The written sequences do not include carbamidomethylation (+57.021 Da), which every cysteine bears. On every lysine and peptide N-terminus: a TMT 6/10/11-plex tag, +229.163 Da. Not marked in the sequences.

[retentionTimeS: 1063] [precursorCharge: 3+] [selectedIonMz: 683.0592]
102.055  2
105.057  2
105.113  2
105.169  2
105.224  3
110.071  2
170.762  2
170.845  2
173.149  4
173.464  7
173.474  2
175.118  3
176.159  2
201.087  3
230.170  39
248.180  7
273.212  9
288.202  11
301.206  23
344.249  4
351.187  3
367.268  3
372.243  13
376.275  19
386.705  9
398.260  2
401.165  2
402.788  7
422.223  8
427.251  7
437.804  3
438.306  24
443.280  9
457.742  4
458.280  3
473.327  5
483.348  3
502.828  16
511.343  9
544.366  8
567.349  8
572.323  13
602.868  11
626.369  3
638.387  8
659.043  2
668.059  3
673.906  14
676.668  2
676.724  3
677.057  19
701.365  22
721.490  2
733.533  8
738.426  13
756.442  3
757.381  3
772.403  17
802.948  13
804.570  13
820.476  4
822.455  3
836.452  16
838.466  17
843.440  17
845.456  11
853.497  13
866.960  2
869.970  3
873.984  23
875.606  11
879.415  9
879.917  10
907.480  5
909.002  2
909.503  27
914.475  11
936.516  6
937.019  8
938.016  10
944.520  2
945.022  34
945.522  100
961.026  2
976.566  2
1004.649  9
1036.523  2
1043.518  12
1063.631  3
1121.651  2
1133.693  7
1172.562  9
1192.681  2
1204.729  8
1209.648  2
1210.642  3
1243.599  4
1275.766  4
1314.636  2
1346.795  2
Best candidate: AAAEEAAAEEAAKK
Certainty: 99%
Not ruled out: nothing close
PTMs: only the fixed ones
Molecular formula: C80[13C]12H154N19[15N]3O29
Theoretical neutral mass: 2046.1566 Da
Mass error: -0.4 ppm
Matched intensity: 55%
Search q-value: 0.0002
Species: Chaetomium thermophilum
Precursor neutral mass: 2046.156 Da
Residues the ladder does not order: none
Annotation: 376.275 y1, 733.533 y2, 367.268 y2++, 804.570 y3, 402.788 y3++, 875.606 y4, 438.306 y4++, 1004.649 y5, 502.828 y5++, 1133.693 y6, 567.349 y6++, 1204.729 y7, 602.868 y7++, 1275.766 y8, 638.387 y8++, 1346.795 y9, 673.906 y9++, 738.426 y10++, 802.948 y11++, 838.466 y12++, 873.984 y13++, 301.206 b1, 372.243 b2, 443.280 b3, 572.323 b4, 701.365 b5, 772.403 b6, 843.440 b7, 914.475 b8, 1043.518 b9, 1172.562 b10, 1243.599 b11, 1314.636 b12, 836.452 b13++, 273.212 a1, 344.249 a2, 677.057 prec-H2O+++, 201.087 internal AE, 401.165 internal AAEE, 102.055 imm. E, 230.170 cleaved tag

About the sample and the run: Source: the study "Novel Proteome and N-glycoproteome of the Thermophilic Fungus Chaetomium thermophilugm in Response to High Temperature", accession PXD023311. Sample: Thermochaetoides thermophila. Recorded for this sample: strain: CGMCC 3.17990; material: mycelium; medium: CCM medium; time: 3 days growth; temperature: 30, 50 and 55 °C mixed in one TMT set; fraction: 3. Proteolysis: trypsin. The spectra come from Q Exactive Plus, and fragmentation was by HCD.